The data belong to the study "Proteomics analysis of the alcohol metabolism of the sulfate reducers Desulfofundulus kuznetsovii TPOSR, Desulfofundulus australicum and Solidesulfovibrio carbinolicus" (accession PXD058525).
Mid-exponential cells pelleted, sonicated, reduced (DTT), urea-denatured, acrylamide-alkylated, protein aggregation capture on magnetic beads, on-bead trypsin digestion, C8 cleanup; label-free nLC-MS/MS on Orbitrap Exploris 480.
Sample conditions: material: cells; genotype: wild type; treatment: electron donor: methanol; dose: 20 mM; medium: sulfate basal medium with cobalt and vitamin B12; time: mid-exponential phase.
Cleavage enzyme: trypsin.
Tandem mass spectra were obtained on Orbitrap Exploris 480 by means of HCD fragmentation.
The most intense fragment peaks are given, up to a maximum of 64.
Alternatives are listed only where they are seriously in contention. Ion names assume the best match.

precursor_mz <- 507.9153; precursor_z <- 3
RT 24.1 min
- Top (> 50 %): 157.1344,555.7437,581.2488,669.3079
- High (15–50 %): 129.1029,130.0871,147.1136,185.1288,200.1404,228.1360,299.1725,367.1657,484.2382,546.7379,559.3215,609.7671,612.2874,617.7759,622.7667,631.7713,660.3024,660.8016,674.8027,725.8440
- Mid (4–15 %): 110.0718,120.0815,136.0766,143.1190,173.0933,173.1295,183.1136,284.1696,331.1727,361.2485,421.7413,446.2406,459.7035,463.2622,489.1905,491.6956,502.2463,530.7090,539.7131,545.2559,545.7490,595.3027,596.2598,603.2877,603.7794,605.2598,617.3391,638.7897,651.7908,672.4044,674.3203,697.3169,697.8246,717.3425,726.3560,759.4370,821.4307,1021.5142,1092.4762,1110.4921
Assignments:
  147.11 y1 +K
  361.25 y3 +TI
  1110.49 y10
  555.74 y10^2+
  612.29 y11^2+ +L
  669.31 y12^2+ +N
  725.84 y13^2+ +L
  484.24 y13^3+
  185.13 b2 +AL
  299.17 b3 +N
  129.10 y1-H2O
  130.09 y1-NH3
  1092.48 y10-H2O
  546.74 y10-H2O^2+
  603.29 y11-H2O^2+
  603.78 y11-NH3^2+
  660.30 y12-H2O^2+
  660.80 y12-NH3^2+
  717.34 y13-NH3^2+
  157.13 a2
  502.25 p-NH3^3+
  200.14 int. LN-CO
  228.14 int. LN
Interpretation: ALNLPADANQDTIK plus a calcium ion in place of two protons (+37.947 Da), site not determined
Posterior probability: 0.40
Other contenders: none
Observed mass: 1520.724 Da